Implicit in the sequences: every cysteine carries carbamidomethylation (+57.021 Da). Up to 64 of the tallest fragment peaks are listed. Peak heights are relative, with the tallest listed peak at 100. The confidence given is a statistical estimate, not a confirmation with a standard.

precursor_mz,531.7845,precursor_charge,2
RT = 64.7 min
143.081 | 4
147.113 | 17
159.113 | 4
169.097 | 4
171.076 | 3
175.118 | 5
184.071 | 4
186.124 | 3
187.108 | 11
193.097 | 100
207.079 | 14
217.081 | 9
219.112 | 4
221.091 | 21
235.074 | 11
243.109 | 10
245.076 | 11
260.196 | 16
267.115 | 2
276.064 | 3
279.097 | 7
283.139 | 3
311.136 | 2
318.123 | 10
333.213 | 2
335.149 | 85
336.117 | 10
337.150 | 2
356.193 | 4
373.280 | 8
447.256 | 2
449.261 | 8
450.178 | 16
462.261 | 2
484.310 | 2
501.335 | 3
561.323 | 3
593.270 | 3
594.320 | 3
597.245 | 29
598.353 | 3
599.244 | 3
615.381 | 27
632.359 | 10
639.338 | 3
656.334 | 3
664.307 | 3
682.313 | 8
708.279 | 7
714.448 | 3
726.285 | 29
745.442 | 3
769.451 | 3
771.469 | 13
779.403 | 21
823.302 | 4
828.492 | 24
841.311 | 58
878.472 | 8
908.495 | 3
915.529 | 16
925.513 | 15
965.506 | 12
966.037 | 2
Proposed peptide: M(+15.99)SGGVNQLLK
Chance of being right: 99%
Monoisotopic mass: 1061.5539 Da | Cleavages seen: 9 of 9 | Protein: Dihydrolipoyl dehydrogenase (B9G79_14605, A0A1Z3NB53) | Protein's organism: Bdellovibrio bacteriovorus | Precursor neutral mass: 1061.554 Da | Order taken from the database: none
Ions assigned: 147.11 -> y1; 171.08 -> b2-CH4SO; 207.08 -> a2; 235.07 -> b2; 260.20 -> y2; 356.19 -> internal NQL; 373.28 -> y3; 449.26 -> y9-H2O++; 484.31 -> y4-NH3; 501.34 -> y4; 598.35 -> y5-NH3; 615.38 -> y5; 714.45 -> y6; 771.47 -> y7; 828.49 -> y8; 915.53 -> y9

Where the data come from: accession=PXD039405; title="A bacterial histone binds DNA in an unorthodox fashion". Sample conditions: organism: Bdellovibrio bacteriovorus; material: cells; extract: whole cell extract; method: Q Exactive, HCD, 120 min gradient. Cleaved with trypsin. Tandem mass spectra were obtained by HCD.